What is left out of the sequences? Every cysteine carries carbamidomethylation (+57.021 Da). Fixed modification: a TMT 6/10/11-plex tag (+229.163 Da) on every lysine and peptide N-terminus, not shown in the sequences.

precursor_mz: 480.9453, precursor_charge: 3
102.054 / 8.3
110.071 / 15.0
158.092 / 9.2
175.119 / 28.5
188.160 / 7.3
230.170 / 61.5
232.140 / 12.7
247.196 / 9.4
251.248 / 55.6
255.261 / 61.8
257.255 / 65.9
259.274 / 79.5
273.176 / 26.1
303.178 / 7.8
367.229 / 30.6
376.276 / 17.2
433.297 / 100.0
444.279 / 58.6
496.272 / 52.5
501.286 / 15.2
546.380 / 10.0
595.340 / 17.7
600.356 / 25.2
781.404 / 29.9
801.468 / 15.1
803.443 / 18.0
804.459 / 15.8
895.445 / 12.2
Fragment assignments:
imm(E): 102.054
imm(H): 110.071
whole tag: 230.170
b(1): 367.229
y(1): 376.276
y(2): 433.297
b(2): 496.272
y(3): 546.380
b(3): 595.340
b(5): 781.404
b(6): 895.445
Likeliest peptide: HEVADNIGK (99%)
Precursor mass error: +0.2 ppm
Intensity explained: 41%
Bonds covered: 7 of 8
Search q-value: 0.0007
Neutral mass: 1439.814 Da

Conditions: organism=Mytilus galloprovincialis. Recorded for this sample: run type: fraction series; material: gills; mixed conditions: control, solvent control (acetone) and TDCPP 10 µg/L at 7 and 28 days; extract: high pH reversed-phase peptide fraction; fraction: fraction 3. The protein sample was treated with trypsin for digestion. The data come from LTQ Orbitrap Elite.